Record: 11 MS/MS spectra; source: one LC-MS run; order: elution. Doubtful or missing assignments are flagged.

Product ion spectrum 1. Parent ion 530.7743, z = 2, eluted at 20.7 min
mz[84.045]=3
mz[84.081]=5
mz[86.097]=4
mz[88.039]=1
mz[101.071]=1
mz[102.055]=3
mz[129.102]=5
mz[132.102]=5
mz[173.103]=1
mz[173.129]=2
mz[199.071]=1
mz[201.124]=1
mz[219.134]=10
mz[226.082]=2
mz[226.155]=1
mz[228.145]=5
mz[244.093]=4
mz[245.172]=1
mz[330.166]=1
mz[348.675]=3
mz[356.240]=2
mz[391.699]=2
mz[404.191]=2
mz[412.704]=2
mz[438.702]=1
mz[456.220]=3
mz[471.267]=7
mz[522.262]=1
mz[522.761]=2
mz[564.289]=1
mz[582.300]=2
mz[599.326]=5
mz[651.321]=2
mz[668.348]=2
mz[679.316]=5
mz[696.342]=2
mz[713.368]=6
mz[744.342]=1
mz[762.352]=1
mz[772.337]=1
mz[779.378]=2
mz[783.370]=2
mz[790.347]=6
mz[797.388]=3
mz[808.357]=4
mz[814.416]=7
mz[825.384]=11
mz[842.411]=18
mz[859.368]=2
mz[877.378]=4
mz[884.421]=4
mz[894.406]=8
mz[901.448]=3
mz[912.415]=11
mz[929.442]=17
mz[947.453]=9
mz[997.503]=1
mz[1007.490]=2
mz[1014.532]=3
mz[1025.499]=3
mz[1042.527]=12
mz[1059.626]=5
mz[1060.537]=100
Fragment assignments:
y1 +L	132.10
y2 +S	219.13
b2 +RA	228.15
b3 +K	356.24
b4 +D	471.27
b5 +Q	599.33
b6 +N	713.37
b7 +E	842.41
b8 +S	929.44
y2-18	201.12
y3-18	330.17
b5-17	582.30
b6-17	696.34
b6-17(2+)	348.68
b7-17	825.38
b7-18(2+)	412.70
b8-17	912.42
b8-18(2+)	456.22
a7	814.42
a8	901.45
precursor-17(2+)	522.26
precursor	1060.54
imm E-18	84.05
imm K-17	84.08
imm L/I	86.10
imm D	88.04
imm Q	101.07
imm E	102.06
First choice: RAKDQNESL
Probability: 99%
Runners-up: none close
Mods: none | Elemental formula: C42H73N15O17 | Order not shown by the fragments: R1-A2

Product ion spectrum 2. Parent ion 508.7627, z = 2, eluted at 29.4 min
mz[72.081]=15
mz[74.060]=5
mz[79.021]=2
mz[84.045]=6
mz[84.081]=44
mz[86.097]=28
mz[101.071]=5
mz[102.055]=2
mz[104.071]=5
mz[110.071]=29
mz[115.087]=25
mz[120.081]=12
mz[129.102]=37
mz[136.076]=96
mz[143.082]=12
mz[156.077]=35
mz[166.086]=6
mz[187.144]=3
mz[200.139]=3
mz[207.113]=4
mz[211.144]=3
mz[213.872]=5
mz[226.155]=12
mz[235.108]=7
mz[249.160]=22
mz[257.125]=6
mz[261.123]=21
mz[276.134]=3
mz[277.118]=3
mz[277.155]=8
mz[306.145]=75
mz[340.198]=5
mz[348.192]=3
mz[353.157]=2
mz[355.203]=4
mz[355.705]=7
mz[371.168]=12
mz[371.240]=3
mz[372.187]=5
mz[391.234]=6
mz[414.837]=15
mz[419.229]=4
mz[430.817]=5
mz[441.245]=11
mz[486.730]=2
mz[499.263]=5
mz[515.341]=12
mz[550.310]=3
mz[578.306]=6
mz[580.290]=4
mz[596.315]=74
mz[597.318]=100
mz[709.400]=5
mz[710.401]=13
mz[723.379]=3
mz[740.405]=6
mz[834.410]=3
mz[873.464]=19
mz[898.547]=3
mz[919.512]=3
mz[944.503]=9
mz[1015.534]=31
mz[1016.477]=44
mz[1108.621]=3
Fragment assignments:
y1 +F	166.09
b2 +KA	200.14
b7	723.38
y2-18	276.13
y2-17	277.12
b8-17	834.41
imm V	72.08
imm E-18	84.05
imm K-17	84.08
imm Q	101.07
imm E	102.06
imm H	110.07
imm F	120.08
First choice: KAAHVSEQF
Probability: 90%
Runners-up: none close
Mods: none | Elemental formula: C45H69N13O14 | Order not shown by the fragments: K1-A2, A3-E7
Likely interfering peptide: AAYLPKNTH, 2+, precursor 507.77. Ions: b2 143.08, y1 156.08, y2 257.13, b3 306.15, y3 371.17, b4 419.23, y4 499.26, y5 596.32, y6 709.40

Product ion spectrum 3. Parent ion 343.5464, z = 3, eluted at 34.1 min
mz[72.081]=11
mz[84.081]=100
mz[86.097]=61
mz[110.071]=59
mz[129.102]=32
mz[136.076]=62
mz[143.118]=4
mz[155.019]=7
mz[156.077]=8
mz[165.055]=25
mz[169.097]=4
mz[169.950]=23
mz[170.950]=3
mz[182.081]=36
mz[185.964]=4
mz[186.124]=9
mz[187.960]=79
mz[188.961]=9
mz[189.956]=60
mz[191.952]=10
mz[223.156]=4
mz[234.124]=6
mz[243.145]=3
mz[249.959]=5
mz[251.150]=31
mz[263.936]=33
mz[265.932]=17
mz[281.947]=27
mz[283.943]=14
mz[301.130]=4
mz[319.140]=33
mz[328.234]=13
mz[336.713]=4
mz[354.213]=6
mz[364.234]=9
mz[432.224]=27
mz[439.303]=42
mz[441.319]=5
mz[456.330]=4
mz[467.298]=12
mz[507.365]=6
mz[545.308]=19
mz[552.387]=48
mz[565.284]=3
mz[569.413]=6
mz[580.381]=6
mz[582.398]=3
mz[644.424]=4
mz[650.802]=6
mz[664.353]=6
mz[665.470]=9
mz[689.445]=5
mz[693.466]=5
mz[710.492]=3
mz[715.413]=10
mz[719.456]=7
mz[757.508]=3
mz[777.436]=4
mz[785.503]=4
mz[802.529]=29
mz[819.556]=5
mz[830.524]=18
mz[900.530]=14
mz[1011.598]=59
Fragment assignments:
y1 +Y	182.08
y2 +H	319.14
y3 +L	432.22
y4 +I	545.31
y6 +GL	715.41
y8 +GK	900.53
b2 +KG	186.12
b7	710.49
y2-18	301.13
b2-17	169.10
b4-17	354.21
b5-17	467.30
b6-17	580.38
b7-17	693.47
b8-17	830.52
int GKG	243.15
int ILH	364.23
imm K-17	84.08
imm L/I	86.10
imm H	110.07
imm Y	136.08
First choice: KGKGLILHY
Probability: 99%
Runners-up: none close
Mods: none | Elemental formula: C49H81N13O11 | Order not shown by the fragments: G4-L5

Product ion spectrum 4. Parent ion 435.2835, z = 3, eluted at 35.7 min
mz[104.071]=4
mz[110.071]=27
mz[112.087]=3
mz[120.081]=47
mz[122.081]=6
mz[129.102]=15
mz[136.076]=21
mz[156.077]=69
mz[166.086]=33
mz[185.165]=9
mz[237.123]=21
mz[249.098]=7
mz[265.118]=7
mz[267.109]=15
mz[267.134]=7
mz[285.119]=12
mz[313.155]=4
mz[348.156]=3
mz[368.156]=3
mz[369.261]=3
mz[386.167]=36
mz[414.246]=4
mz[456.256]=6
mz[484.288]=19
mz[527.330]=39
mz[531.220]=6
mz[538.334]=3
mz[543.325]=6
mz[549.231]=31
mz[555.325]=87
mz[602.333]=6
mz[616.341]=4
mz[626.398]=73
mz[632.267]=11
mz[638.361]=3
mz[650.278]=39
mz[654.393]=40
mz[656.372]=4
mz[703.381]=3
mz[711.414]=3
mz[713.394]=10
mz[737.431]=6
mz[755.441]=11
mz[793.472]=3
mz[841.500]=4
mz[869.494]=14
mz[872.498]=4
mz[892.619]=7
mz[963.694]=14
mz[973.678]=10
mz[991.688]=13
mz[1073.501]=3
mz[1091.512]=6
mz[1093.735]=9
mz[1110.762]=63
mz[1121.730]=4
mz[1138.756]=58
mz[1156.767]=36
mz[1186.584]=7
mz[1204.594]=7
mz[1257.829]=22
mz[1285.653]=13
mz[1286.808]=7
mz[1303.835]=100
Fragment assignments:
y1 +F	166.09
y2 +F	313.16
y6	793.47
b7	892.62
b8 +V	991.69
b9 +F	1138.76
b8-18	973.68
b9-17	1121.73
a8	963.69
a9	1110.76
precursor	1303.84
imm R-17	112.09
imm F	120.08
First choice: RIIKPRKVFF
Probability: 90%
Runners-up: none close
Mods: none | Elemental formula: C64H106N18O11 | Order not shown by the fragments: R1-K4, P5-K7
Likely interfering peptide: VIRDAVTYTEH, 3+, precursor 435.23. Ions: y1 156.08, y2 285.12, b3 369.26, y3 386.17, b4 484.29, y4 549.23, b5 555.33, y5 650.28, b6 654.39, b7 755.44, y9 1091.51, y10 1204.59

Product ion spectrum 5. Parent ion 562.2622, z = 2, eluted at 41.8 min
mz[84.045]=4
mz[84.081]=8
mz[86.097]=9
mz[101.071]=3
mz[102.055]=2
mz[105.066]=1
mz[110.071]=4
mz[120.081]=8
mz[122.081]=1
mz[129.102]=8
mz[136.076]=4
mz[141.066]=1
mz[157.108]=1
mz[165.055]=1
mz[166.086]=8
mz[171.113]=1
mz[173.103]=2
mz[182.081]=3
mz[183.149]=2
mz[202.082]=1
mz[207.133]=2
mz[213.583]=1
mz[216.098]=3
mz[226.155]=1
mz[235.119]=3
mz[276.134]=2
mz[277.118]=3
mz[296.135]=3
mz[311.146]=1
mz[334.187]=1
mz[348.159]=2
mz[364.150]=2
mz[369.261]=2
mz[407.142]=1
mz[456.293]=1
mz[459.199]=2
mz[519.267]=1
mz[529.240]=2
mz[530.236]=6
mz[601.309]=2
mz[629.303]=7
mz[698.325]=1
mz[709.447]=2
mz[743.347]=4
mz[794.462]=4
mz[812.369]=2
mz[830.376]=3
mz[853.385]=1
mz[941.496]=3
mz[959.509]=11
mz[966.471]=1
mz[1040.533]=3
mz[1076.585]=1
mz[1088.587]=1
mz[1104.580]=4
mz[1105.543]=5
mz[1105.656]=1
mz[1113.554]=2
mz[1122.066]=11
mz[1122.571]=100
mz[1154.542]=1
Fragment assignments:
y1 +F	166.09
b3 +SAH	296.14
b4 +Y	459.20
b5 +A	530.24
b6 +V	629.30
b7 +N	743.35
b8 +S	830.38
y2-18	276.13
y2-17	277.12
y3-17	364.15
b2-18	141.07
b8-18	812.37
a6	601.31
imm Q-17	84.05
imm Q	101.07
imm H	110.07
imm F	120.08
imm Y	136.08
First choice: SAHYAVNSQF
Probability: 99%
Runners-up: none close
Mods: none | Elemental formula: C50H70N14O16 | Order not shown by the fragments: S1-H3

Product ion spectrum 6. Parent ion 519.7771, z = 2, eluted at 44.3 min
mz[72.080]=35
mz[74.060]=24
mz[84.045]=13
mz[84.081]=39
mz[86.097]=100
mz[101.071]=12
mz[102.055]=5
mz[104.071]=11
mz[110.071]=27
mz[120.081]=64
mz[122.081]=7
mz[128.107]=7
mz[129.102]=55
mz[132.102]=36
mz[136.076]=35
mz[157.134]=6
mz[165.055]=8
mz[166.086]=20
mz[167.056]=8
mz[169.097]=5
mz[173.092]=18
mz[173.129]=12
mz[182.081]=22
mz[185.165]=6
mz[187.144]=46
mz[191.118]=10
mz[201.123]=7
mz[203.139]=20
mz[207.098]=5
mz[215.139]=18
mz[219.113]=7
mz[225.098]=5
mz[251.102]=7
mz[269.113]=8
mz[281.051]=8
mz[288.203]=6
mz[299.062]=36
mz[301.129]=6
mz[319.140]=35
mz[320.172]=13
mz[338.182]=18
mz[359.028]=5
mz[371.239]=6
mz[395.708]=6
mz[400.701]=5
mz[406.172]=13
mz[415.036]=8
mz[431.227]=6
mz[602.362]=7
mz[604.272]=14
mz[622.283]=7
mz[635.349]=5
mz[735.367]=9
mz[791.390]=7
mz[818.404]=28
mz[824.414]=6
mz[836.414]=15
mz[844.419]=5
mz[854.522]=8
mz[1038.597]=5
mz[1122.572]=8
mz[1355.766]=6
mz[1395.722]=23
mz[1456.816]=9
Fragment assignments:
y1 +L	132.10
y2 +A	203.14
y7	824.41
b2 +TL	215.14
b6	735.37
b7 +T	836.41
b7-18	818.40
a1	74.06
a2	187.14
imm K-17	84.08
imm L/I	86.10
imm Y	136.08
First choice: TLKDYNTAL
Probability: 80%
Runners-up: TIYTQQTAL (prob. 15%)

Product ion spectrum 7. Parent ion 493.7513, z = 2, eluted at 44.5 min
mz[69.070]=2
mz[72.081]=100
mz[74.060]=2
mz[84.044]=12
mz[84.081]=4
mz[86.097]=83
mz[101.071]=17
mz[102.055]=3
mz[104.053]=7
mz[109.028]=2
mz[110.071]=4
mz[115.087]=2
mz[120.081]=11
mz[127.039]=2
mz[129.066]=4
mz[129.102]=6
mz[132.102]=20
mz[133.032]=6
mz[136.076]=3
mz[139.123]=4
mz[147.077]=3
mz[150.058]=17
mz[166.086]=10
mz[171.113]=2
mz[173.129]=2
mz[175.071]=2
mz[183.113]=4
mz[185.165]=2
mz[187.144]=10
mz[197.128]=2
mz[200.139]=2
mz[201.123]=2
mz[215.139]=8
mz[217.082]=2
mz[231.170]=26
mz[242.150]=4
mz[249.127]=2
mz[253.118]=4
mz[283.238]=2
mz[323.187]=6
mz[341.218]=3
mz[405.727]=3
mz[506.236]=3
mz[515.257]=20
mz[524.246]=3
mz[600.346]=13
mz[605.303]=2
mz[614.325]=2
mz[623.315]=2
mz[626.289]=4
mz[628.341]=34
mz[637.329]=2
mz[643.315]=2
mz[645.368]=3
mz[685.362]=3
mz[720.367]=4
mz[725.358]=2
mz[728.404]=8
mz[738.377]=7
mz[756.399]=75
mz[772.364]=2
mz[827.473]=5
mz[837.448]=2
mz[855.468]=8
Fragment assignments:
y1 +M	150.06
y2 +V	249.13
y7	772.36
b2 +IT	215.14
b6	637.33
b7 +T	738.38
b8 +V	837.45
b2-18	197.13
b7-18	720.37
a2	187.14
int TV-28	173.13
int TV-18	183.11
int TV	201.12
imm V	72.08
imm T	74.06
imm E-18	84.04
imm L/I	86.10
imm E	102.06
imm M	104.05
imm H	110.07
First choice: ITVGHETVM
Probability: 95%
Runners-up: none close
Mods: none | Elemental formula: C42H71N11O14S | Order not shown by the fragments: I1-T2, V3-E6

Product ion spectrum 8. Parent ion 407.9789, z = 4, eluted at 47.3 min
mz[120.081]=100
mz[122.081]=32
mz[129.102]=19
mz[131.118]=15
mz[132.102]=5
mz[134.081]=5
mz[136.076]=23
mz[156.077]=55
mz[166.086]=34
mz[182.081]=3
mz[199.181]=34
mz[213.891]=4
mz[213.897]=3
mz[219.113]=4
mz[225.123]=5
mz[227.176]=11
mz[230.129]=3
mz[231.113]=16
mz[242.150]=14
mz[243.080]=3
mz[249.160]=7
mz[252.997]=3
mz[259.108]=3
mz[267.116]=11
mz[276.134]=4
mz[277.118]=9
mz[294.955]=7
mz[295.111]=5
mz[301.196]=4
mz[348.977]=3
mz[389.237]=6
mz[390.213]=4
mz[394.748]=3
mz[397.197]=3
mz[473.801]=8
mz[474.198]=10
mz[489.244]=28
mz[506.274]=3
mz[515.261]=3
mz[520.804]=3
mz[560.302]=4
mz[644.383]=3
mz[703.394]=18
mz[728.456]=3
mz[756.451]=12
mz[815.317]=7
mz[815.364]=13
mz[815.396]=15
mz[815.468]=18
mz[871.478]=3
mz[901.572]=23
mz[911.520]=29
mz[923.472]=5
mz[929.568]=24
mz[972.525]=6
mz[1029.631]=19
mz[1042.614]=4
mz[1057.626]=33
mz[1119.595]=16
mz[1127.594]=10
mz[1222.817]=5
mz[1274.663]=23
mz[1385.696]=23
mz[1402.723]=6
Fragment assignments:
y1 +H	156.08
y7	911.52
y9 +TD	1127.59
y10 +F	1274.66
y11 +Q	1402.72
b2 +LL	227.18
y11-17	1385.70
a2	199.18
imm F	120.08
First choice: LLQFTDKRFQPVH
Probability: 90%
Runners-up: none close
Mods: none | Elemental formula: C76H117N21O19 | Order not shown by the fragments: T5-D6, K7-V12

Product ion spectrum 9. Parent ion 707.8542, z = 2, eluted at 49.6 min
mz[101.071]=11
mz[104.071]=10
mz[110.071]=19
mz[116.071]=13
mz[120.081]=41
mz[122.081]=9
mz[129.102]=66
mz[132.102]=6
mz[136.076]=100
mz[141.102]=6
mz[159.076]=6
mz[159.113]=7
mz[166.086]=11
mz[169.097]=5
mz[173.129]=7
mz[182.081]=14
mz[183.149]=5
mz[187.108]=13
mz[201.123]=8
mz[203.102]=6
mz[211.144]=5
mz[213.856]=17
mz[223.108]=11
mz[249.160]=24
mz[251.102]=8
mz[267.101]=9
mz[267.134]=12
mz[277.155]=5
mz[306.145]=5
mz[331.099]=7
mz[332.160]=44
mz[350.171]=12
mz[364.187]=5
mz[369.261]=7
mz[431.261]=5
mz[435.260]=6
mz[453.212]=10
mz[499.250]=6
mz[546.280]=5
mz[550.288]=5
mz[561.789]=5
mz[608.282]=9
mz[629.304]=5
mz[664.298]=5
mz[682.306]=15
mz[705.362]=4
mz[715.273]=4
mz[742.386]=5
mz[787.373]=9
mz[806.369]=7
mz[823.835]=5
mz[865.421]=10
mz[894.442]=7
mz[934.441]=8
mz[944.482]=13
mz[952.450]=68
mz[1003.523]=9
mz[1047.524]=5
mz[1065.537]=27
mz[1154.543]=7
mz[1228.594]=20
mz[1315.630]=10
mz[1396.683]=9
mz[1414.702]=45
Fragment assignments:
y1 +F	166.09
y2 +T	267.13
y5 +HFG	608.28
y7 +KE	865.42
y8 +S	952.45
y9 +I	1065.54
y10 +Y	1228.59
y11 +S	1315.63
b2 +VS	187.11
b3 +Y	350.17
b5 +IS	550.29
b8 +KEH	944.48
b9(2+) +F	546.28
y3-18	306.15
y4-18	453.21
y8-18	934.44
y9-18	1047.52
b2-18	169.10
b3-18	332.16
a2	159.11
precursor	1414.70
int GT	159.08
int IS-28	173.13
int IS	201.12
int SY-28	223.11
int YI-28	249.16
int SY	251.10
int YI	277.16
int SYI	364.19
imm H	110.07
imm F	120.08
imm Y	136.08
First choice: VSYISKEHFGTF
Probability: 99%
Runners-up: none close
Mods: none | Elemental formula: C67H95N15O19 | Order not shown by the fragments: K6-E7

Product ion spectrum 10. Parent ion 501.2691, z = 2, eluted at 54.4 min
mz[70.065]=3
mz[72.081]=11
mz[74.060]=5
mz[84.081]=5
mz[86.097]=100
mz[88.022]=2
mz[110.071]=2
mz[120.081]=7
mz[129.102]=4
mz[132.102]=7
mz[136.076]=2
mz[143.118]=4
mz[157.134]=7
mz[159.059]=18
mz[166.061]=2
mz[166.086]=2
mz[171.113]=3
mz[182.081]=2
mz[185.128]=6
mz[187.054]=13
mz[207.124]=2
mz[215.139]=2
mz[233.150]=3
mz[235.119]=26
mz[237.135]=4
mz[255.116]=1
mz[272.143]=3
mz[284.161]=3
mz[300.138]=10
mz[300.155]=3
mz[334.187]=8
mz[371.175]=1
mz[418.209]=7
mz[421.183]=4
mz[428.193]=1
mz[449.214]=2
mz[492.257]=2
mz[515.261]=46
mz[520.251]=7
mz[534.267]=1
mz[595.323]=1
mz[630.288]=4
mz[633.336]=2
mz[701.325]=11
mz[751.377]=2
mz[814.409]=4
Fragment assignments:
y1 +L	132.10
y2 +T	233.15
b5	595.32
y2-18	215.14
b7-18	751.38
precursor-18(2+)	492.26
imm T	74.06
imm K-17	84.08
imm L/I	86.10
imm F	120.08
First choice: KAFTFSSTL
Probability: 90%
Runners-up: none close
Mods: none | Elemental formula: C47H72N10O14 | Order not shown by the fragments: K1-F5

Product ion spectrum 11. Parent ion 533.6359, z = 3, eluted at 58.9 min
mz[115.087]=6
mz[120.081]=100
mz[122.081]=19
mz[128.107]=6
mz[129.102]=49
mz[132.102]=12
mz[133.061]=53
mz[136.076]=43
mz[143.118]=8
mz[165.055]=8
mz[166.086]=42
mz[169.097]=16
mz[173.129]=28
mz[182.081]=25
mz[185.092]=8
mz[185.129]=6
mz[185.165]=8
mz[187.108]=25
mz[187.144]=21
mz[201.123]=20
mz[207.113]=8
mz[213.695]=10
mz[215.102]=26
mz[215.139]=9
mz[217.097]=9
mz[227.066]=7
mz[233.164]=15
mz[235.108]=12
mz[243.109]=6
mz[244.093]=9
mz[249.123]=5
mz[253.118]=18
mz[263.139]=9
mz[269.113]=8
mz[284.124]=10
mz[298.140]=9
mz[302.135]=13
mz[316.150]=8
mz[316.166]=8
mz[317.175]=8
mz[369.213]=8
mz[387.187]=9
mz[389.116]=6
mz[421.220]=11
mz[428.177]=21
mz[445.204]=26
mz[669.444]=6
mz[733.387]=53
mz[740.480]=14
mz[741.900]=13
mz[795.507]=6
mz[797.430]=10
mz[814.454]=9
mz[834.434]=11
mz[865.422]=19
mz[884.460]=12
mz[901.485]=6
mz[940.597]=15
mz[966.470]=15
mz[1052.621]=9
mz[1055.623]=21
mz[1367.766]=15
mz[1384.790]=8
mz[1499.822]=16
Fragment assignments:
y1 +N	133.06
y4 +PSQ	445.20
y12	1384.79
y13 +D	1499.82
b2 +VD	215.10
b3 +S	302.14
y2-18	243.11
y2-17	244.09
y4-17	428.18
y12-17	1367.77
y13-17(2+)	741.90
b3-18	284.12
a2	187.11
int DSI-18	298.14
int DSI	316.15
int DSIA	387.19
First choice: VDSIAWKKLLPSQN
Probability: 90%
Runners-up: none close
Mods: none | Elemental formula: C73H119N19O21 | Order not shown by the fragments: I4-L10, P11-Q13

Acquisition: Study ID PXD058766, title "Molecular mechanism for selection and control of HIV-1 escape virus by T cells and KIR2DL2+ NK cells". The study's record names Homo sapiens and Human immunodeficiency virus 1. Recorded for this sample: strain: CD4.221-C*12:02; material: B lymphoblastoid cells; treatment: HIV-1 NL4-3 PolV472A infection; genotype: virus Pol V472A mutant; time: 3 days post infection; extract: HLA class I peptides (W6/32 immunoprecipitation); fraction: odd fraction pool. The peptides were analyzed without enzymatic digestion. Tandem mass spectra were obtained on Q Exactive HF.